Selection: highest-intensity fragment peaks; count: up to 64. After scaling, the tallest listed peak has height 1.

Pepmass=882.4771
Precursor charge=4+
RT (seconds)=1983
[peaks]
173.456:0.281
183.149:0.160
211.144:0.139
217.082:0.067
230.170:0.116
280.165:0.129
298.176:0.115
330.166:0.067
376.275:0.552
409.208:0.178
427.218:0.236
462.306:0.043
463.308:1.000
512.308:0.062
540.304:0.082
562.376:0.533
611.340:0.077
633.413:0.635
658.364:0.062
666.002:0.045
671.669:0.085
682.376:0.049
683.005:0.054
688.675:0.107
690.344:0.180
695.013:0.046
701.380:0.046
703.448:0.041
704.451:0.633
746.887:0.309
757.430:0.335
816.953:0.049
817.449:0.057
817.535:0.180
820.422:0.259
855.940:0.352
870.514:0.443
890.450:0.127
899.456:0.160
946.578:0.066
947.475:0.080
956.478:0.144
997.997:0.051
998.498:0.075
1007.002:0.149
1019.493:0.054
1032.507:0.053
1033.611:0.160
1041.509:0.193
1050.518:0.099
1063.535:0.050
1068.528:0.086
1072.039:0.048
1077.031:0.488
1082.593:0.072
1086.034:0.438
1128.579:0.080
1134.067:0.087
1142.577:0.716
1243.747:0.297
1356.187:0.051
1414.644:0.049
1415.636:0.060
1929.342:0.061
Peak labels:
mz,ion
183.149,internal IP-CO
211.144,internal IP
217.082,internal SE
230.170,tag ion
280.165,internal PIS-H2O
298.176,internal PIS
330.166,internal ISE
376.275,y(1)
427.218,internal PISE
463.308,y(2)
540.304,internal PISEI
562.376,y(3)
611.340,internal PISEIA
633.413,y(4)
658.364,b(4)
690.344,b(10)^2
704.451,y(5)
746.887,b(11)^2
757.430,b(5)
817.535,y(6)
820.422,b(12)^2
855.940,b(13)^2
870.514,b(6)
890.450,b(14)-H2O^2
899.456,b(14)^2
946.578,y(7)
947.475,b(15)-H2O^2
956.478,b(15)^2
997.997,b(16)-H2O^2
998.498,b(16)-H2O^2 isotope
1007.002,b(16)^2
1033.611,y(8)
1041.509,b(17)-H2O^2
1050.518,b(17)^2
1077.031,b(18)-H2O^2
1082.593,b(8)
1086.034,b(18)^2
1134.067,b(19)-NH3^2
1142.577,b(19)^2
1243.747,y(10)
Ranked matches:
1. (+229.16)-EVEAVIPDHC(+57.02)IFASNTSALPISEIAAVSK(+229.16) [99%]
Modifications: a TMT 6/10/11-plex tag on the N-terminus, carbamidomethylation on C10 and a TMT 6/10/11-plex tag on K29
Calculated mass: 3525.8795 Da
Error: -0.0 ppm
Cleavages seen: 22 of 28
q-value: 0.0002
From protein: Trifunctional enzyme subunit alpha, mitochondrial (HADHA, P40939)
Residues: 461-489
Species: Homo sapiens
Stretches of unproven order: E1-A4, P7-D8, H9-C10, P20-I21

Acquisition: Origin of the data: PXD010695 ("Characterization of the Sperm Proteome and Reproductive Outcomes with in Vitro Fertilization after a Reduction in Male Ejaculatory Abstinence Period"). The sample was sourced from Homo sapiens. The sample: material: sperm from semen; clinical group: normal. The proteins had been digested by trypsin. MS instrument: Orbitrap Fusion | fragmentation: HCD.